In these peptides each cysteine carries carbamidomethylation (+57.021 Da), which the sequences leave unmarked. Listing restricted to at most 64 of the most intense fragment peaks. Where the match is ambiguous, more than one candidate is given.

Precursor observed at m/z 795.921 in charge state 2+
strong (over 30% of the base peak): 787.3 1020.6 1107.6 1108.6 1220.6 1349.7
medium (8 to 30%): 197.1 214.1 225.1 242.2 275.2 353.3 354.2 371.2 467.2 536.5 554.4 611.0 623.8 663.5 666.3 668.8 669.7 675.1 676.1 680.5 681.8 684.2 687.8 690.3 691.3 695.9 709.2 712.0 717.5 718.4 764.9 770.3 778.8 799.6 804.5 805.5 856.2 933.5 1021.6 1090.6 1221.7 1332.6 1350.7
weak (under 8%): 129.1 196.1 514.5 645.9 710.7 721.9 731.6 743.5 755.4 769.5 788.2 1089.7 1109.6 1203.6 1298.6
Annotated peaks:
m/z 275.2: y2 +KK
m/z 717.5: y6
m/z 804.5: y7 +S
m/z 933.5: y8 +E
m/z 1020.6: y9 +S
m/z 1107.6: y10 +S
m/z 1220.6: y11 +I
m/z 611.0: y11 2+
m/z 1349.7: y12 +E
m/z 242.2: b2 +QL
m/z 371.2: b3 +E
m/z 1203.6: b11
m/z 129.1: y1-H2O
m/z 1089.7: y10-H2O
m/z 225.1: b2-NH3
m/z 353.3: b3-H2O
m/z 354.2: b3-NH3
m/z 769.5: b7-H2O
m/z 770.3: b7-NH3
m/z 1298.6: b12-H2O
m/z 214.1: a2
m/z 467.2: b4-NH3 or y8 2+
m/z 554.4: y10 2+ or b5-NH3
m/z 805.5: y7 M+1
m/z 1021.6: y9 M+1
m/z 1108.6: y10 M+1
m/z 1221.7: y11 M+1
m/z 1350.7: y12 M+1
Proposed peptide: QLEISSESNNTLKK, probability 99%
Chemical formula: C66H115N19O26; Calculated monoisotopic mass: 1589.8261 Da; Matched intensity: 56%; Cleavages seen: 9 of 13; Precursor neutral mass: 1589.827 Da

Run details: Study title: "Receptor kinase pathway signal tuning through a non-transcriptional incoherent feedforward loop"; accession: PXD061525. Sample source (organism): Arabidopsis thaliana. Conditions of this sample: treatment: CLE45 peptide; material: roots; dose: 20 nM; time: 3 h treatment; extract: anti-GFP immunoprecipitate, gel lane 15-250 kDa. enzyme=trypsin. The instrument in this experiment was Orbitrap Fusion. MS2 resolution: low (0.5 m/z tolerance).